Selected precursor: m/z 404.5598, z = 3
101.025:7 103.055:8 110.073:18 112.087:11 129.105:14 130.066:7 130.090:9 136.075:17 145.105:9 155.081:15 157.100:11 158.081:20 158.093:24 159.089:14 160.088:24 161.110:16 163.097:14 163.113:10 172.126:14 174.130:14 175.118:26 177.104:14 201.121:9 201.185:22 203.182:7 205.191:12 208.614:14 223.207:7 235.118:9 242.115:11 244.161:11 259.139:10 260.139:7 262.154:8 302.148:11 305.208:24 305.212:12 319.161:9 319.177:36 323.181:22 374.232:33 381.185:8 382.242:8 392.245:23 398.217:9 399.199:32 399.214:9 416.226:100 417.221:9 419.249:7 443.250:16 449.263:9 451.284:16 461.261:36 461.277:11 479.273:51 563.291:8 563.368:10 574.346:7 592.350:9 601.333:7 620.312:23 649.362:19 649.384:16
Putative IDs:
1) (itraq8)-SSLGFPGSR: 99%
Modifications: an iTRAQ 8-plex tag on the N-terminus; Matched intensity: 50%; Species: Felis catus; Order not shown by the fragments: none
Peak identities:
immonium R-NH3	112.087
PG internal	155.081
y1-NH3	158.093
y3^2	160.088
y1	175.118
SL internal	201.121
y4^2	208.614
y2	262.154
y3-NH3	302.148
cleaved tag	305.212
y3	319.177
b1	392.245
y4-H2O	398.217
y4-NH3	399.199
y4	416.226
a2	451.284
b2-H2O	461.261
b2	479.273
y5	563.291
b3-H2O	574.346
b3	592.350
y6	620.312
b4	649.384

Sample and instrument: Taxon: Felis catus. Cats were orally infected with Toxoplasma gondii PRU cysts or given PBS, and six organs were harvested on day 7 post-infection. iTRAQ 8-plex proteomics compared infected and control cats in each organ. The sample: time: 7 days post-infection. Peptides were produced with trypsin as the protease. Measurements were performed with TripleTOF 5600 as the instrument.